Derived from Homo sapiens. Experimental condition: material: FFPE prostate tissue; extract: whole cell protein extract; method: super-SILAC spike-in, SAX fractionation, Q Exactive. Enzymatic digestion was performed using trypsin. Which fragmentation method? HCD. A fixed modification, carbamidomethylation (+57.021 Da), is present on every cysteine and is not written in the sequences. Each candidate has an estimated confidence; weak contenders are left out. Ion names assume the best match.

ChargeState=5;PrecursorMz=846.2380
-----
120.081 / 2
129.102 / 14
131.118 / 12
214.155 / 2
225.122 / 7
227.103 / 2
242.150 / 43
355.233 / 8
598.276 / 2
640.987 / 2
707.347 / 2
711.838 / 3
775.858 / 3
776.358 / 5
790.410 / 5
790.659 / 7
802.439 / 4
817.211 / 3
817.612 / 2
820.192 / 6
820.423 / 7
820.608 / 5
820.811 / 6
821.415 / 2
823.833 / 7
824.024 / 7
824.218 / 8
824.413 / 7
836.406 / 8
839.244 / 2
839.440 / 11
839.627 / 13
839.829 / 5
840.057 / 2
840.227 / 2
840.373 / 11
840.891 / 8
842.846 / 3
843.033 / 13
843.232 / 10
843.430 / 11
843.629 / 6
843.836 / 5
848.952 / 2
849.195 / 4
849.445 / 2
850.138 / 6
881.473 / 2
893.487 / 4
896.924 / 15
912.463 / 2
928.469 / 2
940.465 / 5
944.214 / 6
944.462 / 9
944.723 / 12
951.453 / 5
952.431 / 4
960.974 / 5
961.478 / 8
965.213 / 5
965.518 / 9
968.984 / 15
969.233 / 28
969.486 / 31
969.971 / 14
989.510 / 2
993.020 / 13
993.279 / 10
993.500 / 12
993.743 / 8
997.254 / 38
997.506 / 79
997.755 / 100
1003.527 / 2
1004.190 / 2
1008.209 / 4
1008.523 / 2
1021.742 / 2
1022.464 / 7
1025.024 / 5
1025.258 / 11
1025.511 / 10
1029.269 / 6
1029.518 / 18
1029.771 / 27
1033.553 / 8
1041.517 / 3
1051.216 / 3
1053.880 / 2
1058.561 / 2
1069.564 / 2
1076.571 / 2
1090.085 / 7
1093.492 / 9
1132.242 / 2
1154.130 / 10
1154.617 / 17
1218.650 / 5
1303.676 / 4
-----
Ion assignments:
707.347: y_6
836.406: y_7 +E
1022.464: y_9 +AD
1093.492: y_10 +A
775.858: y_14++
840.373: y_15++ +E
896.924: y_16++ +L
598.276: y_16+++
960.974: y_17++ +K
640.987: y_17+++
242.150: b_2 +IQ
355.233: b_3 +L
1033.553: b_18++
1090.085: b_19++ +L
1154.130: b_20++ +Q
850.138: b_22+++ +KL
129.102: y_1-H2O
225.122: b_2-NH3
824.413: b_7-NH3
989.510: b_17-NH3++
1025.024: b_18-NH3++
214.155: a_2
842.846: p-NH3^5
776.358: y_14++ M+1
961.478: y_17++ M+1
Assignment: IQLVEEELDRAQERLATALQKLEEAEKAADESERGMK, fairly high, 90%
Error: +1.1 ppm
Share of listed intensity explained: 21%
Residues whose order the peaks leave open: I1-Q2, V4-A18, E24-K27, A29-D30, S32-K37